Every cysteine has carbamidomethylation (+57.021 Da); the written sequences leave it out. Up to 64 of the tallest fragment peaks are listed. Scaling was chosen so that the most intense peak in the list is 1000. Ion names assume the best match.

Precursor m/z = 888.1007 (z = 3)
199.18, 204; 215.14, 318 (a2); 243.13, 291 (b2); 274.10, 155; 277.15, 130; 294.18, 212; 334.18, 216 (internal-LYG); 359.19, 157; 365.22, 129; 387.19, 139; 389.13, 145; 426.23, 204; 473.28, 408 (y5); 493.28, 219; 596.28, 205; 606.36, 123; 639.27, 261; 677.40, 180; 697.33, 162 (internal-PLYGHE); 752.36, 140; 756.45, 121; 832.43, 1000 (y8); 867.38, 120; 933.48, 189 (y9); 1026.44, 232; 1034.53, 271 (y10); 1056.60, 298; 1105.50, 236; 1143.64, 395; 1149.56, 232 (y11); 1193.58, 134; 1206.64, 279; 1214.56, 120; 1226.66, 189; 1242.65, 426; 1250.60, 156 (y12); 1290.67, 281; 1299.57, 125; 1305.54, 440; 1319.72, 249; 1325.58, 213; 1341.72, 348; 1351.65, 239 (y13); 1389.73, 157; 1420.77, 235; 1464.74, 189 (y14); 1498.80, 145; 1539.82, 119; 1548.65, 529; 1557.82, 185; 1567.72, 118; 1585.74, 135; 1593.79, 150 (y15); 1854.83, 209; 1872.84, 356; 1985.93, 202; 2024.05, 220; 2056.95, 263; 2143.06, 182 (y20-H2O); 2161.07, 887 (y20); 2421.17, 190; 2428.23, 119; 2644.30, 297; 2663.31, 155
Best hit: LEAGMPLYGHELTTDTTPFDAGLGR
Est. probability: 90%
Modified residues: none
Elemental formula: C117H180N30O39S
Calculated mass: 2661.2745 Da
Explained intensity: 32%
Source protein: Aminomethyltransferase (gcvT1, A0ABY3YZ27)
Organism: Streptomyces rimosus
Precursor neutral mass: 2661.280 Da
Probable co-eluting peptide: TDGDLHIDTHHTIEDTALALGAAFK [z=3] - b3 at 274.10; y2 at 294.18; y3 at 365.22; b4 at 389.13; y5 at 493.28; y6 at 606.36; b6 at 639.27; y7 at 677.40; b7 at 752.36; b10 at 1105.50; y12 at 1206.64; y13 at 1319.72; y14 at 1420.77; b17 at 1872.84; b18 at 1985.93; y19 at 2024.05; b19 at 2056.95

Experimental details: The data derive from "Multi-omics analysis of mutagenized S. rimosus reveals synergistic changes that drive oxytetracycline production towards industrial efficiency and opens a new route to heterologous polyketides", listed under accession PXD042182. Organism of origin: Streptomyces rimosus subsp. rimosus. Conditions of this sample: material: cells. Proteins were digested with trypsin. Which instrument? Q Exactive HF. Charge deconvolution was applied to those fragments whose charge was readable.